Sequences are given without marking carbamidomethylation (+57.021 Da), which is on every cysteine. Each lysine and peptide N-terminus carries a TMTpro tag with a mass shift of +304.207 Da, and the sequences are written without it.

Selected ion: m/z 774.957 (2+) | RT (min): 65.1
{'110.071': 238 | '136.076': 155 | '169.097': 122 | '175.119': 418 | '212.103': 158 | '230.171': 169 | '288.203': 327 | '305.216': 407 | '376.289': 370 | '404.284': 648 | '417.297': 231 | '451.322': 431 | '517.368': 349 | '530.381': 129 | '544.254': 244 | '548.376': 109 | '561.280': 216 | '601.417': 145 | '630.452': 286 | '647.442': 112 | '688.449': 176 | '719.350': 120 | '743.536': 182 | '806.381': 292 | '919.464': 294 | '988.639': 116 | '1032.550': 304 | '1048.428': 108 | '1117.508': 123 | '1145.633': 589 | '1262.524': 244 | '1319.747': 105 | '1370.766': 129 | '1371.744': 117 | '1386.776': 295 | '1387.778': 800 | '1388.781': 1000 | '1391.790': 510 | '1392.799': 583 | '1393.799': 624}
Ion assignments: 175.119 = y1 +R; 561.280 = y5; 719.350 = y7 +GT; 806.381 = y8 +S; 919.464 = y9 +L; 1032.550 = y10 +L; 1145.633 = y11 +I; 404.284 = b1 +V; 517.368 = b2 +I; 630.452 = b3 +L; 743.536 = b4 +L; 988.639 = b7 +SGT; 544.254 = y5-NH3; 376.289 = a1; 305.216 = intact tag
Match: VILLSGTPAMSR, 99%
Modified residues: only the fixed ones
Elemental formula: C62[13C]7H122N16[15N]2O19S
Calculated monoisotopic mass: 1547.9030 Da
Matched intensity: 40%
Backbone bonds with an ion: 7 of 11
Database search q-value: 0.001
Measured neutral mass: 1547.899 Da
Order not fixed by the main ion series: G6-T7, P8-S11

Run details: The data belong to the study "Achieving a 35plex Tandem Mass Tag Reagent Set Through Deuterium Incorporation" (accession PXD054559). Organism: Homo sapiens. The sample: material: cells. Protease for the digest: trypsin. Fragmented by HCD.